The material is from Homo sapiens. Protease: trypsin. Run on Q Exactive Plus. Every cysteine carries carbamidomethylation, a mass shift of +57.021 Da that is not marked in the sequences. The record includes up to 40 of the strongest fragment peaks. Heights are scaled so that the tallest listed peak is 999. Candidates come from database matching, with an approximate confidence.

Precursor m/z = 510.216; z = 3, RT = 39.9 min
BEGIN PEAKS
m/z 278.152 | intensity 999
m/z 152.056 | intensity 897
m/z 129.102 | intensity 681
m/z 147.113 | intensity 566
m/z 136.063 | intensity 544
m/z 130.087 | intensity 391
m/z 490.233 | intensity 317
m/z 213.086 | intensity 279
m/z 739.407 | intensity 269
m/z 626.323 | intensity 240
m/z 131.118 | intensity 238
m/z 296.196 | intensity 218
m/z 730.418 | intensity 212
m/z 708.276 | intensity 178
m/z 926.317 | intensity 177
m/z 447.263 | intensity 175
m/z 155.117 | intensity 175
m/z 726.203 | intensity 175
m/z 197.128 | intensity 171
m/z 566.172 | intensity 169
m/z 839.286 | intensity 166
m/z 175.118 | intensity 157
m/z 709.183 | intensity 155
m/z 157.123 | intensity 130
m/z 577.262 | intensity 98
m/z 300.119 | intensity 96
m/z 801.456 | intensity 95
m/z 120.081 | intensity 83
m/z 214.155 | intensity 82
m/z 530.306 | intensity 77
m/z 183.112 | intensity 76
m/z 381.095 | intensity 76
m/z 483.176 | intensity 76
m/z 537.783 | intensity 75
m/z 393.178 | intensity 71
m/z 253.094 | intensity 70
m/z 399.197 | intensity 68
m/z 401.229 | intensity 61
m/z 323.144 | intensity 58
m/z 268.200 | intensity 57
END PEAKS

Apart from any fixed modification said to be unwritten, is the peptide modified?
Yes, report phosphorylation on Y6.

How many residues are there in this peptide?
The peptide has 12 residues.

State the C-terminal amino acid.
Lysine, K.

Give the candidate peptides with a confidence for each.
ICANHY(ph)ISPDMK
Confidence: 95%

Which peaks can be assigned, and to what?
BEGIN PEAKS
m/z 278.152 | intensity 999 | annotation y2
m/z 152.056 | intensity 897 | annotation ?
m/z 129.102 | intensity 681 | annotation y1-H2O
m/z 147.113 | intensity 566 | annotation y1
m/z 136.063 | intensity 544 | annotation ?
m/z 130.087 | intensity 391 | annotation y1-NH3
m/z 490.233 | intensity 317 | annotation y4
m/z 213.086 | intensity 279 | annotation ?
m/z 739.407 | intensity 269 | annotation ?
m/z 626.323 | intensity 240 | annotation ?
m/z 131.118 | intensity 238 | annotation ?
m/z 296.196 | intensity 218 | annotation ?
m/z 730.418 | intensity 212 | annotation ?
m/z 708.276 | intensity 178 | annotation y11++
m/z 926.317 | intensity 177 | annotation ?
m/z 447.263 | intensity 175 | annotation ?
m/z 155.117 | intensity 175 | annotation ?
m/z 726.203 | intensity 175 | annotation ?
m/z 197.128 | intensity 171 | annotation ?
m/z 566.172 | intensity 169 | annotation int ANHY(ph)
m/z 839.286 | intensity 166 | annotation b6
m/z 175.118 | intensity 157 | annotation ?
m/z 709.183 | intensity 155 | annotation ?
m/z 157.123 | intensity 130 | annotation ?
m/z 577.262 | intensity 98 | annotation y5
m/z 300.119 | intensity 96 | annotation int SPD
m/z 801.456 | intensity 95 | annotation ?
m/z 120.081 | intensity 83 | annotation ?
m/z 214.155 | intensity 82 | annotation ?
m/z 530.306 | intensity 77 | annotation ?
m/z 183.112 | intensity 76 | annotation ?
m/z 381.095 | intensity 76 | annotation ?
m/z 483.176 | intensity 76 | annotation int CANH
m/z 537.783 | intensity 75 | annotation ?
m/z 393.178 | intensity 71 | annotation y3
m/z 253.094 | intensity 70 | annotation ?
m/z 399.197 | intensity 68 | annotation ?
m/z 401.229 | intensity 61 | annotation ?
m/z 323.144 | intensity 58 | annotation int ANH
m/z 268.200 | intensity 57 | annotation ?
END PEAKS

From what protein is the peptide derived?
E3 SUMO-protein ligase RanBP2 (RANBP2, P49792), residues 1242 to 1253.

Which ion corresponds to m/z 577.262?
The peak at m/z 577.262 is the ion y5, which here means the last 5 residues (SPDMK), charge 1+.

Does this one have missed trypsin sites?
No missed cleavages.